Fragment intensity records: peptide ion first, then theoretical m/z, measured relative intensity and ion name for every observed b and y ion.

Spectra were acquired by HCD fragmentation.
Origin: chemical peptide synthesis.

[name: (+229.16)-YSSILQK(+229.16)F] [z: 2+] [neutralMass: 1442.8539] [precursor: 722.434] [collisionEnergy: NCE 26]
#mz;I(rel);assignment
639.895;100;b7++
1051.635;56;y7
680.382;40;b4
764.487;40;y4
793.466;32;b5
393.234;30;b1
651.403;29;y3
921.524;24;b6
523.344;23;y2
964.603;22;y6
480.266;17;b2
877.571;17;y5
567.298;15;b3

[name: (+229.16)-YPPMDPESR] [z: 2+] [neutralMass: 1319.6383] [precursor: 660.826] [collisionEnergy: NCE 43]
#mz;I(rel);assignment
488.246;100;y4
262.151;57;y2
393.234;33;b1
175.119;22;y1
833.406;5;b5
928.419;5;y8
490.286;4;b2
831.367;3;y7
391.194;2;y3
603.273;2;y5
416.187;1;y7++
734.314;1;y6

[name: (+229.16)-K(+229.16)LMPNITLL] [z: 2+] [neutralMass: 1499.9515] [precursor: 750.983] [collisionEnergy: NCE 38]
#mz;I(rel);assignment
521.828;100;b5++
578.370;47;b6++
628.894;47;b7++
831.553;14;b3
587.428;8;b1
700.512;8;b2
1042.648;8;b5
245.186;5;y2
464.806;4;b4++
685.436;4;b8++
1155.732;2;b6
1256.780;2;b7

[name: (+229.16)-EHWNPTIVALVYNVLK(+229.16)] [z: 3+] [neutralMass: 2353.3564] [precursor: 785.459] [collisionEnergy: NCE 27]
#mz;I(rel);assignment
639.346;100;b9++
695.888;60;b10++
489.360;43;y2
865.534;38;y5
603.827;36;b8++
745.422;33;b11++
702.471;25;y4
933.509;24;b14++
376.276;21;y1
554.293;17;b7++
883.975;14;b13++
964.603;14;y6
588.428;12;y3
497.751;10;b6++
826.954;8;b12++
1077.687;7;y7
796.394;6;b4
1148.724;5;y8
1107.578;4;b7
1206.647;3;b8
1247.792;3;y9
1277.684;3;b9
1390.768;3;b10
398.701;2;b4++
1489.836;2;b11
433.271;1;y5++
990.051;1;b15++
994.494;1;b6

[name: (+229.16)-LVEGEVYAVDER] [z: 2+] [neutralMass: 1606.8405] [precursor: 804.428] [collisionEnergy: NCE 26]
#mz;I(rel);assignment
304.162;100;y2
1304.694;40;b10
343.254;19;b1
175.119;15;y1
571.365;13;b3
856.498;13;b6
442.323;12;b2
1265.601;12;y11
757.429;11;b5
1037.490;10;y9
1166.532;9;y10
1019.561;7;b7
1090.598;7;b8
1189.667;6;b9
851.426;5;y7
1433.736;4;b11
419.188;3;y3
752.357;3;y6
589.294;2;y5
628.387;2;b4
518.257;1;y4
980.468;1;y8

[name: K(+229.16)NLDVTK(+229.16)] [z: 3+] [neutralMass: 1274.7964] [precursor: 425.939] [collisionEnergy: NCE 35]
#mz;I(rel);assignment
477.323;100;y2
472.308;98;b2
376.276;69;y1
700.419;47;b4
576.392;29;y3
691.419;17;y4
585.392;7;b3
236.658;5;b2++
239.165;2;y2++

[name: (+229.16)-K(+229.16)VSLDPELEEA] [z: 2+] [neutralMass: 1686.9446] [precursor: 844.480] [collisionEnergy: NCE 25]
#mz;I(rel);assignment
501.323;100;b5++
735.434;64;b9++
799.956;64;b10++
670.913;35;b8++
687.320;27;y6
614.371;25;b7++
1001.640;24;b5
587.428;3;b1
886.613;3;b4
1227.735;3;b7
219.098;2;y2
348.140;2;y3
461.224;2;y4
549.850;2;b6++
686.497;2;b2
1340.819;2;b8
802.346;1;y7

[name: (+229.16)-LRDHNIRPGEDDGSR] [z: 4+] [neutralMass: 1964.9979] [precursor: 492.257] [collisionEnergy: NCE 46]
#mz;I(rel);assignment
319.172;100;y3
175.119;56;y1
307.695;38;b3++
434.199;35;y4
433.246;33;b5++
832.343;30;y8
376.224;19;b4++
343.254;17;b1
250.181;16;b2++
549.226;16;y5
735.290;14;y7
489.788;12;b6++
411.246;7;b8+++
614.382;7;b3
262.151;6;y2
676.819;6;y12++
473.267;5;b10+++
549.952;5;b12+++
608.289;5;y11++
678.269;5;y6
289.166;4;b5+++
499.355;4;b2
751.441;4;b4
416.675;3;y8++
511.609;3;b11+++
865.484;3;b5

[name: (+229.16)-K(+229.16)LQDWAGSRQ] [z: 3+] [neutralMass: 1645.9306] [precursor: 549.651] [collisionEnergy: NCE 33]
#mz;I(rel);assignment
472.302;100;b4++
704.347;33;y6
600.861;17;b6++
414.789;13;b3++
565.342;13;b5++
629.371;13;b7++
294.218;10;b1++
350.760;10;b2++
672.887;10;b8++
147.076;7;y1
447.231;7;y4
518.268;7;y5
819.374;7;y7